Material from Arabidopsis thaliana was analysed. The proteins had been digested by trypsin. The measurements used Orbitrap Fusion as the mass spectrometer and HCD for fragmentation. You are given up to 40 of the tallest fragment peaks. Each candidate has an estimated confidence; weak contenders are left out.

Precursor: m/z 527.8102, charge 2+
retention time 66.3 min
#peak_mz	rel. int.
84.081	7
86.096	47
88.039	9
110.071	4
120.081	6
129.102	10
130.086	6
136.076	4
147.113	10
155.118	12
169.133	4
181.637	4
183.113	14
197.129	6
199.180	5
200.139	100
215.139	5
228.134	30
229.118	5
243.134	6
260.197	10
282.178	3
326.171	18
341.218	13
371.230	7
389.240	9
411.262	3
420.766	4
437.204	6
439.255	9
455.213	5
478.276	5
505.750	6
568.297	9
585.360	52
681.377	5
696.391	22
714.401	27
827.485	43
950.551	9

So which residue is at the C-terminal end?
K, lysine.

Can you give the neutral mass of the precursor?
With 1.00728 as the proton mass, (m/z − 1.00728) × 2 = 1053.606 Da.

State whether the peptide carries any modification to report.
No, none to report.

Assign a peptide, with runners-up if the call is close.
NLIEPVEIK (99%)

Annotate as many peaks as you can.
84.08 immonium K-NH3, 86.10 immonium L/I, 129.10 y1-H2O, 130.09 y1-NH3, 147.11 y1, 169.13 PV-CO internal, 197.13 PV internal, 200.14 a2, 215.14 IE-CO internal, 228.13 b2, 229.12 VE internal, 243.13 IE internal, 260.20 y2, 326.17 EPV internal, 341.22 b3, 371.23 y3-H2O, 389.24 y3, 439.26 IEPV internal, 455.21 EPVE internal, 585.36 y5, 696.39 y6-H2O, 714.40 y6, 827.49 y7

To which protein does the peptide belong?
RNI-like superfamily protein (MFC19.17, Q9FHI6), residues 327 to 335.

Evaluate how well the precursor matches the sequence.
Theory gives m/z 527.8108; the error is then -1.1 ppm.

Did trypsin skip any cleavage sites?
No missed sites.

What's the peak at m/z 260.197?
The peak at m/z 260.197 is assigned to y2, which represents the last 2 residues (IK), charge 1+.